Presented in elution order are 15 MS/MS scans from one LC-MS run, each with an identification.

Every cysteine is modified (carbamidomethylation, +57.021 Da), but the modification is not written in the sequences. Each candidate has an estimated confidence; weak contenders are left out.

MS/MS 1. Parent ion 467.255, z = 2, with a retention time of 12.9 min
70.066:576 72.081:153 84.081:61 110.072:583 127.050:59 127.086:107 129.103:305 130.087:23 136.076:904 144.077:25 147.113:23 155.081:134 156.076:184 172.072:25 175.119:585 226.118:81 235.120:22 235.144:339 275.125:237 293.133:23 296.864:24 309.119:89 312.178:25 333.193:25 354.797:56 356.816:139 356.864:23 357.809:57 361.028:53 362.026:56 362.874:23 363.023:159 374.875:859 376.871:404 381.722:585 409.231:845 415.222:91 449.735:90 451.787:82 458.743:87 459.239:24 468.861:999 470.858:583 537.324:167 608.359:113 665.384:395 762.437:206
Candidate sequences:
- NGPGAKPHR [0.99]
Peak assignments:
70.066	Imm-P
84.081	Imm-K-NH3
110.072	Imm-H
127.086	int(GP-CO)
144.077	a2
155.081	int(GP)
172.072	b2
175.119	y1
226.118	int(PGA)
235.120	int(PH)
309.119	b4-NH3
312.178	y2
333.193	y6^2+
381.722	y7^2+
409.231	y3
458.743	precursor-NH3^2+
537.324	y4
608.359	y5
665.384	y6
762.437	y7

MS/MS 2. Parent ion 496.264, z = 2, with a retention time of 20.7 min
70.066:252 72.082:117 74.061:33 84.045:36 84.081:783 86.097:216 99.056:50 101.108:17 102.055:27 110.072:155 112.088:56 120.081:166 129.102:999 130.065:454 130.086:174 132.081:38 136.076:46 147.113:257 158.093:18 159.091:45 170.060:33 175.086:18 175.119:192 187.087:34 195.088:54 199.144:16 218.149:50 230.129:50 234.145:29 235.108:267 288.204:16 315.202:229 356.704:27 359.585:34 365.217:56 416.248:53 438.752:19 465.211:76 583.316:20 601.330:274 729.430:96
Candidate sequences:
- DFKGQTPAK [0.99]
Peak assignments:
70.066	Imm-P
74.061	Imm-T
84.045	Imm-Q-NH3
84.081	Imm-K-NH3
101.108	Imm-K
120.081	Imm-F
129.102	y1-H2O
130.086	y1-NH3
147.113	y1
218.149	y2
235.108	a2
315.202	y3
356.704	y7-NH3^2+
365.217	y7^2+
416.248	y4
438.752	y8^2+
583.316	y6-H2O
601.330	y6
729.430	y7

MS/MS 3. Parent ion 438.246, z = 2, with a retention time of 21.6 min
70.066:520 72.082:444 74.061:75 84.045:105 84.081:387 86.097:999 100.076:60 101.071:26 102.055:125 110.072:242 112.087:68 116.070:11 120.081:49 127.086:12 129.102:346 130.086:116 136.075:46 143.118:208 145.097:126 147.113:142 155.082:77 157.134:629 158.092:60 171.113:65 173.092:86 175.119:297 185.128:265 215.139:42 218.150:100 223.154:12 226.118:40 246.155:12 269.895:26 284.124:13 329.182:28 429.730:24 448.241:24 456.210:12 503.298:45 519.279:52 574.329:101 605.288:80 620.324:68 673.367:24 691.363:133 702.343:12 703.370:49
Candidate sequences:
- ALATATEAK [0.99]
Peak assignments:
74.061	Imm-T
84.045	Imm-E-H2O
84.081	Imm-K-NH3
86.097	Imm-L/I
102.055	Imm-E
129.102	y1-H2O
130.086	y1-NH3
147.113	y1
157.134	a2
185.128	b2
218.150	y2
329.182	y3-H2O
429.730	precursor-NH3^2+
448.241	y4
519.279	y5
620.324	y6
691.363	y7

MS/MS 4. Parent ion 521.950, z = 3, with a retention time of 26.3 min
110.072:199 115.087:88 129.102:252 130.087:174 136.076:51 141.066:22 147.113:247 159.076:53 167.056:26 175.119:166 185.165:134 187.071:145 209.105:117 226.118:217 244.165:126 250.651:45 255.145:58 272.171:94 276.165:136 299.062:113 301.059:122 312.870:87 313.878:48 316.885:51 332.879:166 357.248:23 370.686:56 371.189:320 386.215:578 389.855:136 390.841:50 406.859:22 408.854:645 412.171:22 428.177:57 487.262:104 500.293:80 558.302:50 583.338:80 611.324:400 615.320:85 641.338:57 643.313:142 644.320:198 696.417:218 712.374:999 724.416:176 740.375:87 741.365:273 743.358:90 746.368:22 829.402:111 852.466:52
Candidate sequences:
- RTQPQLQPQSQPR [0.99]
Peak assignments:
175.119	y1
255.145	y2-NH3
272.171	y2
386.215	b3
487.262	y4
611.324	b5
615.320	y5
696.417	a6
712.374	y6
724.416	b6
852.466	b7

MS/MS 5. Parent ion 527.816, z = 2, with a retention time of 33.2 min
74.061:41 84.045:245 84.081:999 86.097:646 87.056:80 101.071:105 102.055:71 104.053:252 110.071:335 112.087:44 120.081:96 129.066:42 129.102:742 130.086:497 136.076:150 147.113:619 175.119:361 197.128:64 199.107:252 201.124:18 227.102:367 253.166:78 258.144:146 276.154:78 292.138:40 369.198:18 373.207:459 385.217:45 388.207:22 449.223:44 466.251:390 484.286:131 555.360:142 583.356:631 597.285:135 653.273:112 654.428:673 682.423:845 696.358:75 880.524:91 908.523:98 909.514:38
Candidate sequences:
- LRDVVVPEK [0.99]
Peak assignments:
84.045	Imm-E-H2O
84.081	Imm-K-NH3
86.097	Imm-L/I
102.055	Imm-E
112.087	Imm-R-NH3
129.102	y1-H2O
130.086	y1-NH3
147.113	y1
197.128	int(VP)
199.107	int(PE-CO)
227.102	int(PE)
253.166	b2-NH3
258.144	y2-H2O
276.154	y2
373.207	y3
385.217	b3
484.286	b4
555.360	a5
583.356	b5
654.428	a6
682.423	b6
880.524	a8
908.523	b8

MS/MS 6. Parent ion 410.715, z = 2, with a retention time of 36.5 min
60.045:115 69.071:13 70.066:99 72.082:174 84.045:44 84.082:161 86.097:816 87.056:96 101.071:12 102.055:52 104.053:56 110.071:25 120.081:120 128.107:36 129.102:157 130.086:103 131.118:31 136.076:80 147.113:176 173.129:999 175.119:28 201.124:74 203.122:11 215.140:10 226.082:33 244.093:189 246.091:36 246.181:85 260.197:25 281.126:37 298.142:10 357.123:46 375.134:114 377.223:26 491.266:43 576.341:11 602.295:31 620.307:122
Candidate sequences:
- SLENMVK [0.99]
Peak assignments:
60.045	a1
72.082	Imm-V
84.045	Imm-E-H2O
84.082	Imm-K-NH3
86.097	Imm-L/I
87.056	Imm-N
102.055	Imm-E
104.053	Imm-M
129.102	y1-H2O
130.086	y1-NH3
147.113	y1
173.129	a2
201.124	b2
226.082	int(EN-H2O)
244.093	int(EN)
246.091	int(NM)
246.181	y2
357.123	int(ENM-H2O)
375.134	int(ENM)
377.223	y3
491.266	y4
602.295	y5-H2O
620.307	y5

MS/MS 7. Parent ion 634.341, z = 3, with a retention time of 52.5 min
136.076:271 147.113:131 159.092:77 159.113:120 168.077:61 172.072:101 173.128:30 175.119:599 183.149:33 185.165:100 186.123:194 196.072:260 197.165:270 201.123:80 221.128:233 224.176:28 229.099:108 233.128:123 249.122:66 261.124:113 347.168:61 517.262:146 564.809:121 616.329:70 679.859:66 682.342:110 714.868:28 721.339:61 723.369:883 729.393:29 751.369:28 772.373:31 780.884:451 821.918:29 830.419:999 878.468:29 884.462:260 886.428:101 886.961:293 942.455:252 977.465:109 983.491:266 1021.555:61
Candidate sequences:
- KIVDSTENLGEVLRGDR [0.99]
Peak assignments:
175.119	y1
224.176	b2-H2O
347.168	y3
564.809	y10^2+
679.859	y12^2+
723.369	y13^2+
772.373	y14-NH3^2+
780.884	y14^2+
830.419	y15^2+
884.462	y8-NH3
886.961	y16^2+

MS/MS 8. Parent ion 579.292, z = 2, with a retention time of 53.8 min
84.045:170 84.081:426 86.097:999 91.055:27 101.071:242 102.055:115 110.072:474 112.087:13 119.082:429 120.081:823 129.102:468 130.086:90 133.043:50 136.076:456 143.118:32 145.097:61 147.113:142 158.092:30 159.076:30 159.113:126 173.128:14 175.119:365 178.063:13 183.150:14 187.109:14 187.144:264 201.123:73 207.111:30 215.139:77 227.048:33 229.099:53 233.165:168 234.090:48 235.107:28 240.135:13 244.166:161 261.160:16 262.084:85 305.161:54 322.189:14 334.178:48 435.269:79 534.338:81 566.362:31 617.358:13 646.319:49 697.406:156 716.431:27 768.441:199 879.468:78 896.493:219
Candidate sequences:
- TCQAYVIFR [0.99]
Peak assignments:
84.045	Imm-Q-NH3
86.097	Imm-L/I
101.071	Imm-Q
112.087	Imm-R-NH3
120.081	Imm-F
133.043	Imm-C(cam)
136.076	Imm-Y
158.092	y1-NH3
175.119	y1
207.111	int(AY-CO)
233.165	int(IF-CO)
234.090	a2
235.107	int(AY)
261.160	int(IF)
262.084	b2
305.161	y2-NH3
322.189	y2
334.178	int(AYV)
435.269	y3
534.338	y4
697.406	y5
768.441	y6
879.468	y7-NH3
896.493	y7

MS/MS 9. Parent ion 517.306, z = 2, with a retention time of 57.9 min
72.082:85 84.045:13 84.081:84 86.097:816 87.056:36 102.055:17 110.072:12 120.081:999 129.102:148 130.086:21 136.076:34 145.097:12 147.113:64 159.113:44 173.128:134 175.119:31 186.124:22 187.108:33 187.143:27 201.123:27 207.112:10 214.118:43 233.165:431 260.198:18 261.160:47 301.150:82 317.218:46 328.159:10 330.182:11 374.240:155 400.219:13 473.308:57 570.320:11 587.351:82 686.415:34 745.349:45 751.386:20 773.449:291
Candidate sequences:
- FISVNVGGLK [0.99]
Peak assignments:
72.082	Imm-V
84.081	Imm-K-NH3
86.097	Imm-L/I
87.056	Imm-N
120.081	Imm-F
129.102	y1-H2O
130.086	y1-NH3
147.113	y1
159.113	int(SV-CO)
173.128	int(IS-CO)
186.124	int(VN-CO)
187.108	int(SV)
201.123	int(IS)
214.118	int(VN)
233.165	a2
260.198	y2
261.160	b2
301.150	int(SVN)
317.218	y3
328.159	int(NVGG)
330.182	b3-H2O
374.240	y4
400.219	int(SVNV)
473.308	y5
570.320	y6-NH3
587.351	y6
686.415	y7
773.449	y8

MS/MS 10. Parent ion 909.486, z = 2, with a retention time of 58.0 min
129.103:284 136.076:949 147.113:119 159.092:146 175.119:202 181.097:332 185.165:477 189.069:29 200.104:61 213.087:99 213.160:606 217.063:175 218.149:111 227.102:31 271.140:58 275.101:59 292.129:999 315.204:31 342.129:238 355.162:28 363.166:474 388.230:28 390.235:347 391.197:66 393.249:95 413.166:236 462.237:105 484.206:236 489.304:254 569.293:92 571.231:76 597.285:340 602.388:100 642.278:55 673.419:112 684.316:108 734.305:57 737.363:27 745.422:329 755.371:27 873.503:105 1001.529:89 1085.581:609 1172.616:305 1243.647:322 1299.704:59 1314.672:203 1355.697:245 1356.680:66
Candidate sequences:
- IVYQAASPDEAALVTAAK [0.99]
Peak assignments:
129.103	y1-H2O
136.076	Imm-Y
147.113	y1
185.165	a2
200.104	int(QA)
213.087	int(PD)
213.160	b2
218.149	y2
271.140	int(QAA)
292.129	int(YQ)
342.129	int(PDE)
363.166	int(YQA)
390.235	y4
391.197	int(VYQ)
413.166	int(PDEA)
462.237	int(VYQA)
484.206	int(PDEAA)
489.304	y5
597.285	int(PDEAAL)
602.388	y6
673.419	y7
873.503	y9
1085.581	y11
1172.616	y12
1243.647	y13

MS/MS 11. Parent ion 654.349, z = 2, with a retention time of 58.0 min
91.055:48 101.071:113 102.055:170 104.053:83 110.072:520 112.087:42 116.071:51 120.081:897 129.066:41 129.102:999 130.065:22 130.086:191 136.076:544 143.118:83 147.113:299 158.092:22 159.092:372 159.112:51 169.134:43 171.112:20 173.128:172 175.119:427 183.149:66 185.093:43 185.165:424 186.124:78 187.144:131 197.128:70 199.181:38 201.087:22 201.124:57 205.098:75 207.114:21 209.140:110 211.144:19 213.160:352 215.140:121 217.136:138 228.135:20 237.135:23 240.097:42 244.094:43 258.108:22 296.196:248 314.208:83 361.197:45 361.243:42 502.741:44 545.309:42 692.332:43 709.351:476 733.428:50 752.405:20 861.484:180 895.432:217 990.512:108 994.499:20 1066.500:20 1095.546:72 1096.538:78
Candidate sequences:
- VLTVWPNHWR [0.90]
Peak assignments:
110.072	Imm-H
112.087	Imm-R-NH3
158.092	y1-NH3
159.092	Imm-W
175.119	y1
185.165	a2
213.160	b2
296.196	b3-H2O
314.208	b3
361.197	y2
692.332	y5-NH3
709.351	y5
895.432	y6
994.499	y7
1095.546	y8

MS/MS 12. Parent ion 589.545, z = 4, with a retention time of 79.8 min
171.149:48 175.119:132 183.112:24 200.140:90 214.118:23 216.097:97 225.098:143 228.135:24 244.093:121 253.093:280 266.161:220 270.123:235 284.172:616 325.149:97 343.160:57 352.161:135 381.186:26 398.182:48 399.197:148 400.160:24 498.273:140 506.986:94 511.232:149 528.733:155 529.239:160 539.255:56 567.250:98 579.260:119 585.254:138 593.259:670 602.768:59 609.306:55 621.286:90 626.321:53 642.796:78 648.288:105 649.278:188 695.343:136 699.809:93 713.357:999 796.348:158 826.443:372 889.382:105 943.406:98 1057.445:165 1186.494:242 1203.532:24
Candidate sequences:
- QWVDHFFNEVNLISQVDHK [0.90]
Peak assignments:
200.140	int(NL-CO)
214.118	int(VN)
216.097	int(SQ)
225.098	int(DH-CO)
228.135	int(NL)
244.093	int(NE)
253.093	int(DH)
266.161	y2-H2O
284.172	y2
325.149	int(NEV-H2O)
343.160	int(NEV)
352.161	int(VDH)
381.186	y3-H2O
398.182	b6-H2O^2+
399.197	y3
400.160	int(DHF)
498.273	y4
511.232	b4-H2O
528.733	b8-H2O^2+
529.239	b4
593.259	b9-H2O^2+
609.306	y5-NH3
626.321	y5
642.796	b10-H2O^2+
648.288	b5-H2O
649.278	b5-NH3
695.343	y6-H2O
699.809	b11-H2O^2+
713.357	y6
796.348	b6-NH3
826.443	y7
943.406	b7-NH3
1057.445	b8-NH3
1186.494	b9-NH3
1203.532	b9

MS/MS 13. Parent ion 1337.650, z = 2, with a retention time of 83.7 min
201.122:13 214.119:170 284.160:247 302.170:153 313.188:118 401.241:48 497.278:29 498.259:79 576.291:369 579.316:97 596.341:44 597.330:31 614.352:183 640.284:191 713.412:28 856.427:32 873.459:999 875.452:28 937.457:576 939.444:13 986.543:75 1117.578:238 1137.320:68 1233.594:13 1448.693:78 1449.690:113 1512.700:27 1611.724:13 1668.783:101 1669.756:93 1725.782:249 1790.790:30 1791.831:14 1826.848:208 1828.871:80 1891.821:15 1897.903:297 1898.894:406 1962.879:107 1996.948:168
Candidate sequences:
- TSLVNVVATGGYSEDMIPTVGFNM[+15.9949]R [0.90]
Peak assignments:
284.160	b3-H2O
302.170	b3
313.188	int(VNV)
401.241	b4
497.278	b5-H2O
498.259	b5-NH3
576.291	y5-CH4SO
596.341	b6-H2O
597.330	b6-NH3
614.352	b6
640.284	y5
713.412	b7
873.459	y8-CH4SO
937.457	y8
986.543	y9-CH4SO
1117.578	y10-CH4SO
1448.693	y13-CH4SO
1449.690	y13-CH4SO iso1
1512.700	y13
1725.782	y16-CH4SO
1826.848	y17-CH4SO
1996.948	y19-CH4SO

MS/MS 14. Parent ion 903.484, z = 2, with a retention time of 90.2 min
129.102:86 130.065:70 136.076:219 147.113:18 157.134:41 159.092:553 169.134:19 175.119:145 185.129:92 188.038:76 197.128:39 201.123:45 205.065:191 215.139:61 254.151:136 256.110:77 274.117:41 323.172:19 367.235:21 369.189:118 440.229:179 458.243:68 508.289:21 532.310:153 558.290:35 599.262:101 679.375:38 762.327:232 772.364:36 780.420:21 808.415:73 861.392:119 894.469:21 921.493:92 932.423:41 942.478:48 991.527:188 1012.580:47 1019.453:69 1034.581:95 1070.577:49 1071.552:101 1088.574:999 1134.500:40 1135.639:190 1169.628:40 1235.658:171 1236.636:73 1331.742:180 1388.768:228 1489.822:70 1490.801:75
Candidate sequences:
- ALWSLFPPNTFSQGLK [0.98]
Peak assignments:
129.102	y1-H2O
147.113	y1
157.134	a2
159.092	Imm-W
185.129	b2
201.123	int(SL)
256.110	int(WS-H2O)
274.117	int(WS)
440.229	b4-H2O
458.243	b4
532.310	y5
679.375	y6
780.420	y7
894.469	y8
991.527	y9
1070.577	y10-H2O
1071.552	y10-NH3
1088.574	y10
1235.658	y11

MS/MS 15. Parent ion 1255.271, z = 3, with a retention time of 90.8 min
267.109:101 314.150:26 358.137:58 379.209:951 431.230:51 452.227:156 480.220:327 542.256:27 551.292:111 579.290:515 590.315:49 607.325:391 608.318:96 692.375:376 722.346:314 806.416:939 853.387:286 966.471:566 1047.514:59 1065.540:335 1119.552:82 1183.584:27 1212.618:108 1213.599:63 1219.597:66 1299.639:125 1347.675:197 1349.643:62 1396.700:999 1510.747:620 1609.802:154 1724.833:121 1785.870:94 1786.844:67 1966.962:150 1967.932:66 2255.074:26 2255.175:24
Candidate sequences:
- HEGGVVINPGSATGAYSSINQDVNPSFVLMDIDGFR [0.99]
Peak assignments:
267.109	b2
358.137	int(NQD)
379.209	y3
431.230	int(PSFV)
452.227	a5
480.220	b5
551.292	a6
579.290	b6
607.325	y5
692.375	b7
722.346	y6
806.416	b8
853.387	y7
966.471	y8
1047.514	b11
1065.540	y9
1212.618	y10
1219.597	b13
1299.639	y11
1347.675	b15
1396.700	y12
1510.747	b16
1609.802	y14
1724.833	y15
1786.844	b35-NH3^2+

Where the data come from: Taxon: Arabidopsis thaliana. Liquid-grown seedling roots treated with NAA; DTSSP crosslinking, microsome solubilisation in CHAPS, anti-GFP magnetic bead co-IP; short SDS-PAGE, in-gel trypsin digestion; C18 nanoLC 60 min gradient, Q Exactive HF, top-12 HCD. Conditions of this sample: strain: Col-0; material: roots; treatment: naphthyl acetic acid; dose: 5 µM; time: 3 days after treatment (17 days growth); medium: 0.3x Murashige and Skoog, 1% sucrose, liquid; extract: anti-GFP co-immunoprecipitation of crosslinked microsomes. The proteins had been digested by trypsin.